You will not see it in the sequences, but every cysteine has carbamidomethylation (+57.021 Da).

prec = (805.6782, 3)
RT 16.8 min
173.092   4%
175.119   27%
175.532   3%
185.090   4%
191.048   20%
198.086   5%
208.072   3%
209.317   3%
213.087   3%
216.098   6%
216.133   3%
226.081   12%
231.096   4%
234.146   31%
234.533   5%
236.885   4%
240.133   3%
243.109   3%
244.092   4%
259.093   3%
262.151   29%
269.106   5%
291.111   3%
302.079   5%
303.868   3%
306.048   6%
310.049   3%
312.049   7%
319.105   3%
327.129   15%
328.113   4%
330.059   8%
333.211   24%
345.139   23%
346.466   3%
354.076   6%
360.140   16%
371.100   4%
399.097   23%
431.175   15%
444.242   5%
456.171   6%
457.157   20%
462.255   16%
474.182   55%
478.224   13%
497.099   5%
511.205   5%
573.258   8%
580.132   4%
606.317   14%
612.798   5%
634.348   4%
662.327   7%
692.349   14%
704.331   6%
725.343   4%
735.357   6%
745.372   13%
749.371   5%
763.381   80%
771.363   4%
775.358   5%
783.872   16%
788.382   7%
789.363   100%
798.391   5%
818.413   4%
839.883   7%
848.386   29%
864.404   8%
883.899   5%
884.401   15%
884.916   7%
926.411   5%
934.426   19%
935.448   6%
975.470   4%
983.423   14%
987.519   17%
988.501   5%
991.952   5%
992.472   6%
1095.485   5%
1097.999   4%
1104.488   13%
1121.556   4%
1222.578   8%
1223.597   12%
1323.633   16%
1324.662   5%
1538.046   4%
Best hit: (carb)-M(ox)QNDTAENETTEKEEKSESR, 99%
Modified residues: carbamylation on the N-terminus and oxidation on M1
Theoretical neutral mass: 2414.0140 Da
Mass error: -0.5 ppm
Intensity explained: 37%
Bond coverage: 16 of 19
Protein: Caldesmon (CALD1, Q05682)
Taxon: Homo sapiens
Stretches of unproven order: N8-E9, E12-K13, S17-E18
Marked peaks:
- y1, 175.119
- b1, 191.048
- y2, 262.151
- a2, 291.111
- b2-NH3, 302.079
- b2, 319.105
- NET-H2O internal, 327.129
- NET internal, 345.139
- ENET internal, 474.182
- y4, 478.224
- y5, 606.317
- y11^2+, 662.327
- y6, 735.357
- y13-NH3^2+, 775.358
- y13^2+, 783.872
- y14-NH3^2+, 839.883
- y14^2+, 848.386
- y7, 864.404
- y15^2+, 883.899
- y16^2+, 934.426
- y8-NH3, 975.470
- y17-NH3^2+, 983.423
- y17^2+, 991.952
- y19-NH3^2+, 1104.488
- y9, 1121.556
- y10, 1222.578
- y11, 1323.633

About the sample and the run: Sample origin: Homo sapiens. Sample details: material: lung tissue; clinical group: lung squamous cell carcinoma tumor; method: label-free LC-MS/MS, Q Exactive, basic reversed-phase fractionation; fraction: bRPLC fraction 05. Proteolytic enzyme: trypsin. The fragments were produced by HCD.